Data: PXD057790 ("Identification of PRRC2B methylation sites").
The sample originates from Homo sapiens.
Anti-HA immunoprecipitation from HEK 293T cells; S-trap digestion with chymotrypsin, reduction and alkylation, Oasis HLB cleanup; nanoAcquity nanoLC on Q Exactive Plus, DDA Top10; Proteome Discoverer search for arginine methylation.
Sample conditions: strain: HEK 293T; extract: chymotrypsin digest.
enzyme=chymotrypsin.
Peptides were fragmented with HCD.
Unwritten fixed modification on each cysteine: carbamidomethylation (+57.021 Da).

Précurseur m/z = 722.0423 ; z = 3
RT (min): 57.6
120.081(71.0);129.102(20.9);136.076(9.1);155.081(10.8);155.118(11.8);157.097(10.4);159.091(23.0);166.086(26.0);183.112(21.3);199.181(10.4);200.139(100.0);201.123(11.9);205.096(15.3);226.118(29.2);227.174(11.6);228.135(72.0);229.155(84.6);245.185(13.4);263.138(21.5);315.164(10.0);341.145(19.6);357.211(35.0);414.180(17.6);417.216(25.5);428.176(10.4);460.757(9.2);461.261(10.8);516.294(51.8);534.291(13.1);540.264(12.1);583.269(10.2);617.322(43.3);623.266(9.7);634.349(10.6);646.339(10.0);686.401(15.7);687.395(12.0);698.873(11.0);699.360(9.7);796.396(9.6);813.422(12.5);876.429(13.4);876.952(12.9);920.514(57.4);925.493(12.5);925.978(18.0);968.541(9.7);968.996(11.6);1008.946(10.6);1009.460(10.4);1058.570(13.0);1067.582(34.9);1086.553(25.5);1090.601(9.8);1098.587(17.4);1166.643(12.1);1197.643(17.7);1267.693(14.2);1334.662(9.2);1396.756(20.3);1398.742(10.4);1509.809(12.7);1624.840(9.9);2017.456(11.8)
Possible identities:
* NISPQDLETVFPHGLPPRF | 0.99
Modifications: none
Theoretical neutral mass: 2163.1113 Da
Mass error: -2.9 ppm
Cleavages seen: 13 of 18
From protein: Small ribosomal subunit protein mS29 (DAP3, P51398)
Organism: Homo sapiens
Neutral mass: 2163.105 Da
Matched peaks: immonium F = 120.081; y1+ = 166.086; internal IS-H2O = 183.112; a2+ = 200.139; internal IS = 201.123; internal PQ = 226.118; b2+ = 228.135; b3+ = 315.164; internal PQD = 341.145; internal SPQD = 428.176; y8++ = 460.757; y4+ = 516.294; y9++ = 534.291; internal PQDLE = 583.269; y16+++ = 617.322; y11++ = 634.349; y17+++ = 646.339; y6+ = 686.401; y12++ = 698.873; y15++ = 876.952; y8+ = 920.514; y16++ = 925.493; y17++ = 968.996; y9+ = 1067.582; y10+ = 1166.643; y11+ = 1267.693; y12+ = 1396.756; y13+ = 1509.809; y14+ = 1624.840